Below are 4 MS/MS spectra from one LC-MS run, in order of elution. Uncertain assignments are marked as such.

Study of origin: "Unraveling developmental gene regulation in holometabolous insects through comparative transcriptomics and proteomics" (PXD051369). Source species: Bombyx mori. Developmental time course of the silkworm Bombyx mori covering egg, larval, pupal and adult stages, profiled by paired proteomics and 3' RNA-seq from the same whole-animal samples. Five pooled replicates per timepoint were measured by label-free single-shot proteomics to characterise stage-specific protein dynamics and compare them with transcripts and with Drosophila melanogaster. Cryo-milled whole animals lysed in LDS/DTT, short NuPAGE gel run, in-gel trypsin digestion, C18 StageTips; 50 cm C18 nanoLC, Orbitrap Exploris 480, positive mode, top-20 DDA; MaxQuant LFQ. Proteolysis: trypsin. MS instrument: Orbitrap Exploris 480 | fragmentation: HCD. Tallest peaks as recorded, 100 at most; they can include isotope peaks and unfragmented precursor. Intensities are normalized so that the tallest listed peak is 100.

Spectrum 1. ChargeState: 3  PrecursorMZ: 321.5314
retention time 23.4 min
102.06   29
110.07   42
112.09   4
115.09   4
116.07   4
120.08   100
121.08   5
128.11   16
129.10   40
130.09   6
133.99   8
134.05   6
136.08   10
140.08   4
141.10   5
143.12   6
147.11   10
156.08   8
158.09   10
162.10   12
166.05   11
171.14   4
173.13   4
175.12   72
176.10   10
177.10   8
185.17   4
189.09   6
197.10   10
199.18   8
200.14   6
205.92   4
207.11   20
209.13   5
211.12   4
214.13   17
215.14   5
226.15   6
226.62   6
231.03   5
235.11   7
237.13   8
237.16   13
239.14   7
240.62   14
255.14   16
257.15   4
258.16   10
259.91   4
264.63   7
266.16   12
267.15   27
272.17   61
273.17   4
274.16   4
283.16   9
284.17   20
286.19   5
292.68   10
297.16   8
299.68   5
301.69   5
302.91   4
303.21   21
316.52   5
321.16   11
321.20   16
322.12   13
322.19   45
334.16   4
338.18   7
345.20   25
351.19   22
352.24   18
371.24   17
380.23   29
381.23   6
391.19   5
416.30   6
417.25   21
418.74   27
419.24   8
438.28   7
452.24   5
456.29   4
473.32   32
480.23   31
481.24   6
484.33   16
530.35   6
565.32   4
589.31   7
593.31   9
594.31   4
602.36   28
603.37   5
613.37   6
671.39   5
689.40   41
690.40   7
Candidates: not identified
Observed mass: 961.572 Da

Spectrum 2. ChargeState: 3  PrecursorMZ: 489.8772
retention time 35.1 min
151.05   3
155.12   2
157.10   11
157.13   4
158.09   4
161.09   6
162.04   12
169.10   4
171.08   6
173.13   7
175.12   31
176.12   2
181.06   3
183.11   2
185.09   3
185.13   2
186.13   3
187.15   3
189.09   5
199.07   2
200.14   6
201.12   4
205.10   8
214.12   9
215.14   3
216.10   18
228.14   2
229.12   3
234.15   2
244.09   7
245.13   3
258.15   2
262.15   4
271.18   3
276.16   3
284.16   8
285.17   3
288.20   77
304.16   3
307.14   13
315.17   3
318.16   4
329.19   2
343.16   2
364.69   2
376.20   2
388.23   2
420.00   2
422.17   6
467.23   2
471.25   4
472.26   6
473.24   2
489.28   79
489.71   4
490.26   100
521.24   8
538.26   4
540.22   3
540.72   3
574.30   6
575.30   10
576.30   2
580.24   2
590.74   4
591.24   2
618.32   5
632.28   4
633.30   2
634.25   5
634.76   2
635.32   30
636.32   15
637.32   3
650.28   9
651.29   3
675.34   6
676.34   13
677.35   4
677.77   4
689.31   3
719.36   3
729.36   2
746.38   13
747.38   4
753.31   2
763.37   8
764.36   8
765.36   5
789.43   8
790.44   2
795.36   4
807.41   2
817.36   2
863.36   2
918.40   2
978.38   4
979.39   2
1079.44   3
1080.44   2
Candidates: unknown
Observed mass: 1466.610 Da
Part of the spectrum fits: GGVEPAYER (2+, m/z 489.24): 175.12 -> y1+; 214.12 -> b3+; 304.16 -> y2+; 343.16 -> b4+; 467.23 -> y3+; 538.26 -> y4+; 635.32 -> y5+; 764.36 -> y6+

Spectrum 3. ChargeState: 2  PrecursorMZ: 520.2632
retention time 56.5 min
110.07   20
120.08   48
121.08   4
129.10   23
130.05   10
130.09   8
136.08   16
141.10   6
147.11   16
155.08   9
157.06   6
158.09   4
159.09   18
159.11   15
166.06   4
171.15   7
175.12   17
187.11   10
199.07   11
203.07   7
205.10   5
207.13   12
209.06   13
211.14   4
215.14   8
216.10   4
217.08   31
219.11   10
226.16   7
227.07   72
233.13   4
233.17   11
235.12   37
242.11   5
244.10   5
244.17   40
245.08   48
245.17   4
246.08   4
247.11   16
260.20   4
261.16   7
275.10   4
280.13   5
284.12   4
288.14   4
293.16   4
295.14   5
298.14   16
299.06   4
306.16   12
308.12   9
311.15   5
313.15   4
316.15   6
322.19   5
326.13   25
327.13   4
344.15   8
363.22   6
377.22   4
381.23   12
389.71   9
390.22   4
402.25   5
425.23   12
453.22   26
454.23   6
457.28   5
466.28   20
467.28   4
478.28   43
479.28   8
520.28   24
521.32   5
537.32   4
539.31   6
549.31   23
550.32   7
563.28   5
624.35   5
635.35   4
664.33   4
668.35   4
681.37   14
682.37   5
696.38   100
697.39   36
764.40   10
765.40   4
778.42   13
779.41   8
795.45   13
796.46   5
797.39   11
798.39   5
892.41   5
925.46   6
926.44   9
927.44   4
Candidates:
* LDDFQVFR, more likely than not, 70%
Observed mass: 1038.512 Da
Labelled peaks: 696.38 -> y5+; 120.08 -> imm. F; 697.39 -> y5+ iso1; 326.13 -> b3-H2O+; 549.31 -> y4+; 175.12 -> y1+; 926.44 -> y7+; 344.15 -> b3+; 550.32 -> y4+ iso1; 316.15 -> a3+; 322.19 -> y2+; 121.08 -> imm. F iso1; 927.44 -> y7+ iso1; 158.09 -> y1-NH3+

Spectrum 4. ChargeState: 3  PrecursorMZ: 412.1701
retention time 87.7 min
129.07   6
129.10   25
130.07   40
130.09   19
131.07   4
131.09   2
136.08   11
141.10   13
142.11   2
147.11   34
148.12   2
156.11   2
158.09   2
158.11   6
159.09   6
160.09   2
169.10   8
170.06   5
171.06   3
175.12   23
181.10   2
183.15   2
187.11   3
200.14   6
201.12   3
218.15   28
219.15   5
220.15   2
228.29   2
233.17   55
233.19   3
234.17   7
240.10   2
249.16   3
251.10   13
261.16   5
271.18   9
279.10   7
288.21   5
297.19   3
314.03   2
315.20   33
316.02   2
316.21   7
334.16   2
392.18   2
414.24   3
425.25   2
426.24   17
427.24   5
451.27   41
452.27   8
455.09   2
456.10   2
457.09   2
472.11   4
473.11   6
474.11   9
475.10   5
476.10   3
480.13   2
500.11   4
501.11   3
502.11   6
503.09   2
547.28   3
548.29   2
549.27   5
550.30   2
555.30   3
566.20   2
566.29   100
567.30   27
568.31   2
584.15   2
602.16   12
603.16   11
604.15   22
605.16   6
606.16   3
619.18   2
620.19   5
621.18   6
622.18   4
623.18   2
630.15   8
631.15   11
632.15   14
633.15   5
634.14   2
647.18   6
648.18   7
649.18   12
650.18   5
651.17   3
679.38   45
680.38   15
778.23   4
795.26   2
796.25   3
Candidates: unknown
Observed mass: 1233.488 Da